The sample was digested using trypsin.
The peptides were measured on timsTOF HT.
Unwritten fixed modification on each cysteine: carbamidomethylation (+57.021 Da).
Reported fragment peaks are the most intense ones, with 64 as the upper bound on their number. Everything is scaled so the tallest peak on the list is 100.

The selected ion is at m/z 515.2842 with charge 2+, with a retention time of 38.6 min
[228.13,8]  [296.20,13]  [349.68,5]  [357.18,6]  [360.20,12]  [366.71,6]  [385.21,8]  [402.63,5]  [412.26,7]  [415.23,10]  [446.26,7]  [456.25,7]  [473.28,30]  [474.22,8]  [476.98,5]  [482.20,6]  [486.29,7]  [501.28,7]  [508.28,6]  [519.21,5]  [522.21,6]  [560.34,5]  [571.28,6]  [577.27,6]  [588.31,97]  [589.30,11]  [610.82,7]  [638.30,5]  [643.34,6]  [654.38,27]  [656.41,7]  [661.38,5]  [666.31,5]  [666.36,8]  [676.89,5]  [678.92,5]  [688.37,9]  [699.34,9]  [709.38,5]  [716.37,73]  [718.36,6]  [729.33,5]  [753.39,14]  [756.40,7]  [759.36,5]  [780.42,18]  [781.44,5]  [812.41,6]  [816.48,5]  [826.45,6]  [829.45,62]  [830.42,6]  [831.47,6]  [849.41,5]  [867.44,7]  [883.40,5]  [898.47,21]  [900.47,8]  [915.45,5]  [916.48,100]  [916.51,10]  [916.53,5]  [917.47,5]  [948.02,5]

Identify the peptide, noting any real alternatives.
ISLQDIANR [0.99]

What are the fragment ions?
916.48 → y(8)
588.31 → y(5)
716.37 → y(6)
829.45 → y(7)
473.28 → y(4)
898.47 → y(8)-H2O
296.20 → b(3)-H2O
360.20 → y(3)
415.23 → y(7)^2
699.34 → y(6)-NH3
456.25 → y(4)-NH3
571.28 → y(5)-NH3
812.41 → y(7)-NH3
349.68 → y(6)-H2O^2

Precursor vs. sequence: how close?
Using the theoretical m/z of 515.2880, one obtains an error of -7.4 ppm.